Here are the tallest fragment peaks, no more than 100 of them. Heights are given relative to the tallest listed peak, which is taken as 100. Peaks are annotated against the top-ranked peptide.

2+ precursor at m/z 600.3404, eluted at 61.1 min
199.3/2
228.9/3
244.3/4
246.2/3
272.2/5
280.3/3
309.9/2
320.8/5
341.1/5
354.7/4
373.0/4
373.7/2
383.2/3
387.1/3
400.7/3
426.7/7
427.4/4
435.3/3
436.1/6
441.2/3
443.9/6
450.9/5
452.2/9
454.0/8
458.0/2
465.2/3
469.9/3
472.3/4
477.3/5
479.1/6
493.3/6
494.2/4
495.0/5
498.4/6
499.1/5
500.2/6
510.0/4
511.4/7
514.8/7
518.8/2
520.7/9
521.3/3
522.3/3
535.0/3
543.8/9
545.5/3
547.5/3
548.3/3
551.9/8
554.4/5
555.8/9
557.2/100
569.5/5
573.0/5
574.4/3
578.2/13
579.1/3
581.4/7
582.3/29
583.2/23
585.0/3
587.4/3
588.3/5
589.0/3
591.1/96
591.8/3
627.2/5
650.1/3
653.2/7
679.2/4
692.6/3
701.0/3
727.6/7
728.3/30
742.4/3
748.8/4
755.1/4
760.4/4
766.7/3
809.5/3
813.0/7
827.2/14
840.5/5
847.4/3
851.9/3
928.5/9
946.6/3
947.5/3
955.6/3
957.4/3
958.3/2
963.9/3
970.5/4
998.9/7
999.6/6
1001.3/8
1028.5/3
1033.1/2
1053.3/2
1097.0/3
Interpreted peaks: 280.3 (y2), 427.4 (y3), 498.4 (y4), 728.3 (y6), 827.2 (y7), 928.5 (y8), 999.6 (y9), 543.8 (y10^2), 272.2 (b3), 472.3 (b5), 809.5 (y7-18), 454.0 (b5-18), 591.1 (parent-18^2)
Likeliest peptide: LSATVTEAFVR[Label:13C(6)] [confident]
Mods: a heavy SILAC label on R11 | Elemental formula: C47[13C]6H88N14O17 | Calculated mass: 1198.6653 Da | Error: +0.8 ppm | Share of listed intensity explained: 28% | Organism: Mus musculus | Precursor neutral mass: 1198.666 Da | Order taken from the database: T6-E7, V10-R11

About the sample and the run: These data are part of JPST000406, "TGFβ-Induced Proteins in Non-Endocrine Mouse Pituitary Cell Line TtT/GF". Sample species: Mus musculus. The study asks which proteins are induced by TGFβ in the mouse pituitary cell line TtT/GF, which has folliculostellate and pericyte-like properties. SILAC was used: vehicle-treated cells in light medium were mixed with heavy-labelled cells treated with TGFβ or with the TGFβ receptor I inhibitor SB431542, in three experiments, with fractionated samples measured twice. Recorded for this sample: strain: TtT/GF; material: cultured cells; silac mix: vehicle (light) and TGFβ (heavy); fraction: fraction 10. Digested with trypsin. The instrument in this experiment was LTQ Orbitrap. Fragment tolerance: 0.5 m/z.